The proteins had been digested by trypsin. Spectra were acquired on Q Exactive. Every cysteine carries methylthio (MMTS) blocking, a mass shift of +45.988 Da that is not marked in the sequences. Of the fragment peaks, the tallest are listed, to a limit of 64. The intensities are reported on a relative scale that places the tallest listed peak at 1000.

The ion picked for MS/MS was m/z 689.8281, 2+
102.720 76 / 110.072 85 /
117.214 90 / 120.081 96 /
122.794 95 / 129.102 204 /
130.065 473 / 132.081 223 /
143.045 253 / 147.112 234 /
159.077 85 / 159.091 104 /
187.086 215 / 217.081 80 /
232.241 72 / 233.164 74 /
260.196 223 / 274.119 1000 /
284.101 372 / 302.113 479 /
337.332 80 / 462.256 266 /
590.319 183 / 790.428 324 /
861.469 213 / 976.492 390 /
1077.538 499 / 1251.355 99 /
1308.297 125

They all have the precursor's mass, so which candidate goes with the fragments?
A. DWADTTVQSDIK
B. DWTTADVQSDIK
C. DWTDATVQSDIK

C, peptide DWTDATVQSDIK.

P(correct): 99%
Ions assigned:
- 147.112: y1
- 260.196: y2
- 462.256: y4
- 590.319: y5
- 790.428: y7
- 861.469: y8
- 976.492: y9
- 1077.538: y10
- 302.113: b2
- 129.102: y1-H2O
- 284.101: b2-H2O
- 274.119: a2
- 217.081: int. TD
- 159.091: W immonium